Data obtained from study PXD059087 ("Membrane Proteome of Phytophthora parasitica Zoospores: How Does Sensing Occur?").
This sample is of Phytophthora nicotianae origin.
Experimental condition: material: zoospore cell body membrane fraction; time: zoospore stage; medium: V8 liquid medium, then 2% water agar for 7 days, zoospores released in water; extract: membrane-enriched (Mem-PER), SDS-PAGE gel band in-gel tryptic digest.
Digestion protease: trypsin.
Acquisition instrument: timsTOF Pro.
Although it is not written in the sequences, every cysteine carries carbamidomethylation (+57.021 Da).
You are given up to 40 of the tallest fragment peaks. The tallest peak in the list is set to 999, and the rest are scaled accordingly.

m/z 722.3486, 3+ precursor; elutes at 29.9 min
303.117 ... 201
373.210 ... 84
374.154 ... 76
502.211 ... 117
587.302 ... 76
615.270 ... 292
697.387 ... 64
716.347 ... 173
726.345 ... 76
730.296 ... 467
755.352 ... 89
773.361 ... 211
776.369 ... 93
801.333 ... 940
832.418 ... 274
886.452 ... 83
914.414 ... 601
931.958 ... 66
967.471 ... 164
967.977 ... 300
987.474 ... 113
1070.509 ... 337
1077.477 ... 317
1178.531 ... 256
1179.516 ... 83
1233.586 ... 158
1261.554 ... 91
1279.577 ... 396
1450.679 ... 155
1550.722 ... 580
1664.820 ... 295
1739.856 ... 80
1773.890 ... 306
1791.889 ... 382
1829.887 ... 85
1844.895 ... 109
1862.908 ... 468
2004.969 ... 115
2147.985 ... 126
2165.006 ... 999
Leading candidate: CAAAQLTGITTYLADGNCHK (near certain)
Precursor mass error: +9.2 ppm; Explained intensity: 89%; Cleavages seen: 14 of 19; Order not shown by the fragments: L6-T7, G16-K20
Marked peaks: b3 (303.117), int(TGIT) (373.210), b4 (374.154), b5 (502.211), y5 (615.270), b7 (716.347), y6 (730.296), b8-H2O (755.352), b8 (773.361), y7 (801.333), y15^2+ (832.418), b9 (886.452), y8 (914.414), y17^2+ (931.958), y18^2+ (967.471), y18^2+ isotope (967.977), b10 (987.474), b11-H2O (1070.509), y9 (1077.477), y10 (1178.531), b12-H2O (1233.586), y11-H2O (1261.554), y11 (1279.577), b15 (1550.722), y16-H2O (1773.890), y16 (1791.889), y17-H2O (1844.895), y17 (1862.908), y19 (2004.969), precursor (2165.006)